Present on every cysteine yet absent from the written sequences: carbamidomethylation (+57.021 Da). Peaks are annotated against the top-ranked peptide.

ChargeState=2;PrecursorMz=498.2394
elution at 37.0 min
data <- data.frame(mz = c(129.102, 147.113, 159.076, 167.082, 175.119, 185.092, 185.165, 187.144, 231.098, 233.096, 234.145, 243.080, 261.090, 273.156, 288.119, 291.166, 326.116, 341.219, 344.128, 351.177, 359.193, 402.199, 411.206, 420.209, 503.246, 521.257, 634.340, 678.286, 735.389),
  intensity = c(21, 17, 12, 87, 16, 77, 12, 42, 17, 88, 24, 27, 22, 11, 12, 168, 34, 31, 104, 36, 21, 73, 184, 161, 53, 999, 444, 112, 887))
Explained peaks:
y1-H2O	129.102
y1	147.113
internal-TE	231.098
a2	233.096
y2	234.145
b2-H2O	243.080
b2	261.090
y3-H2O	273.156
internal-TEG	288.119
y3	291.166
b3-H2O	344.128
y7-H2O++	359.193
y4-H2O	402.199
y4	420.209
y5-H2O	503.246
y5	521.257
y6	634.340
y7	735.389
Call: EMTLTEGSK
Confidence in the match: almost certain, 99%
Molecular formula: C40H70N10O17S
Mass error: +0.1 ppm
Share of listed intensity explained: 83%
Bond coverage: 7 of 8
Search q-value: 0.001
Protein match: Enoyl-CoA hydratase, mitochondrial (ECHS1, P30084)
Observed mass: 994.464 Da
Stretches of unproven order: E1-M2

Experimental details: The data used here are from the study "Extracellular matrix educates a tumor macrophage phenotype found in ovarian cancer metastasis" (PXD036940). Source species: Homo sapiens. Recorded for this sample: clinical group: ovarian cancer metastasis; extract: ECM enrichment, urea solubilization, trypsin digest. Digestion protease: trypsin. The spectra were recorded on Q Exactive.